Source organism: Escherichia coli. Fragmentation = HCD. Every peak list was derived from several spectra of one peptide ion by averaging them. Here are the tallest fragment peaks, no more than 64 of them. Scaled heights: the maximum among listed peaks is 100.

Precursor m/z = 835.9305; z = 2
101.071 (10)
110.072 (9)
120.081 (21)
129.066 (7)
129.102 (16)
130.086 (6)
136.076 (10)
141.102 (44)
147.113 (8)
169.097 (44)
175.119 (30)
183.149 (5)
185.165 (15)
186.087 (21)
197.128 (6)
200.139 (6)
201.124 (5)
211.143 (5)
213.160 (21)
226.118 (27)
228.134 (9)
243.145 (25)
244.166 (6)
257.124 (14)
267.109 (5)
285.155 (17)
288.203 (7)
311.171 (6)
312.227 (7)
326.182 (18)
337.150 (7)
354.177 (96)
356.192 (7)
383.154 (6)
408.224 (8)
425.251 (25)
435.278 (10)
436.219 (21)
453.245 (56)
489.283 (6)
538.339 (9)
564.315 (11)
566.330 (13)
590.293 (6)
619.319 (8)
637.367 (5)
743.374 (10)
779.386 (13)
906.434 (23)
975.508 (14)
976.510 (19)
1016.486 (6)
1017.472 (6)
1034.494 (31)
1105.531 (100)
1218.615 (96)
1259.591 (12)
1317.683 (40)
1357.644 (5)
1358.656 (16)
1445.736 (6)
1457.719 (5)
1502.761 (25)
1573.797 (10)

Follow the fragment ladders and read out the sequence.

Taking the precursor at m/z 835.9305 with its charge of 2+, we get a neutral mass of 1669.846 Da.

y-ion ladder, read starting at the C-terminus, from H2O plus a proton (19.018):
y1 175.119: +156.101 = R
y2 288.203: +113.084 = L/I
y4 564.315: +276.112 = tentatively E + F, order unknown
y5 743.374: +179.059 = Y(+15.99)
y6 906.434: +163.060 = Y
y7 1034.494: +128.060 = Q
y8 1105.531: +71.037 = A
y9 1218.615: +113.084 = L/I
y10 1317.683: +99.068 = V
y11 1445.736: +128.053 = Q
y12 1502.761: +57.025 = G
y13 1573.797: +71.036 = A
Taking the last y ion from MH+ leaves 97.06 = P

Here is the b series, read from the N-terminus and starting from a proton (1.007):
b2 169.097: +168.090 = tentatively A + P, order unknown
b3 226.118: +57.021 = G
b4 354.177: +128.059 = Q
b5 453.245: +99.068 = V
b6 566.330: +113.085 = L/I
b7 637.367: +71.037 = A

Sequence with mass gaps: PAGQVLAQYY(ox)(276.112 Da)LR. I and L are not distinguished.

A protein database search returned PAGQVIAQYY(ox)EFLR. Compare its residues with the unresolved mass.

EF weighs 276.111, for the gap of 276.112.
The peptide's calculated mass is 1669.846 Da.

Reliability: almost certain, 99%
Fragment annotation: y8 1105.531, y9 1218.615, b4 354.177, b5 453.245, a2 141.102, b2 169.097, y10 1317.683, y7 1034.494, y1 175.119, b3 226.118, a5 425.251, y12 1502.761, y6 906.434, internal VI 213.160, internal GQ 186.087, immonium F 120.081, b5-NH3 436.219, a4 326.182, internal GQV 285.155, internal VI-CO 185.165, internal AGQ 257.124, b6 566.330, y4 564.315, y5 743.374, immonium Q 101.071, immonium Y 136.076, y13 1573.797, internal QV 228.134, a6 538.339, internal AGQV 356.192, y2 288.203, b4-NH3 337.150, internal AG 129.066, internal QV-CO 200.139, y7-NH3 1017.472, y11 1445.736, y7-H2O 1016.486, b7 637.367